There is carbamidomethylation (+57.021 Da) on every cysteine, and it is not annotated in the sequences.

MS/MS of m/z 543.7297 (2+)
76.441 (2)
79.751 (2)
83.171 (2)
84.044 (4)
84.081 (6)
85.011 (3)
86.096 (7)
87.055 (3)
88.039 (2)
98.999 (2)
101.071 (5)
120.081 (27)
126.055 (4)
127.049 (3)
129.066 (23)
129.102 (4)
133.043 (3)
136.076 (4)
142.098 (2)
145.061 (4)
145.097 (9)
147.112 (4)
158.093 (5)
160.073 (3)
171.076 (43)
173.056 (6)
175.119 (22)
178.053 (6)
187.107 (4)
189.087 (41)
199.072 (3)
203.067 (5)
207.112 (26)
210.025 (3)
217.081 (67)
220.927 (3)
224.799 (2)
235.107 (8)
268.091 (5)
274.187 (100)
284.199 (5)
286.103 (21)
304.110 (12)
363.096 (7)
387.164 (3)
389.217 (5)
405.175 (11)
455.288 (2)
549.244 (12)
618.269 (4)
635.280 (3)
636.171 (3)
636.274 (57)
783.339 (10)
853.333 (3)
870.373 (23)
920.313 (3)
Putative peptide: TDSFSCN[Deamidated]VR [99%]
Molecular formula: C43H67N13O18S
Precursor error: +0.1 ppm
Share of listed intensity explained: 70%
Backbone bonds with an ion: 7 of 8
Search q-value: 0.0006
Residues the ladder does not order: T1-D2
Explained peaks:
88.039: immonium D
120.081: immonium F
133.043: immonium C(cam)
158.093: y_1-NH3
175.119: y_1
189.087: a_2
199.072: b_2-H2O
203.067: int. DS
207.112: int. SF-CO
217.081: b_2
235.107: int. SF
274.187: y_2
286.103: b_3-H2O
304.110: b_3
363.096: int. SCN[Deamidated]
389.217: y_3
549.244: y_4
618.269: y_5-H2O
636.274: y_5
783.339: y_6
870.373: y_7

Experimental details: The sample was obtained from Mus musculus. Conditions of this sample: strain: C57BL/6J; material: testis; time: 8 weeks of age; extract: calmodulin immunoprecipitation eluate. Protease: trypsin. Instrument | Q Exactive HF. Multiply charged fragments may be listed at their singly charged m/z, since the data were charge-deconvoluted.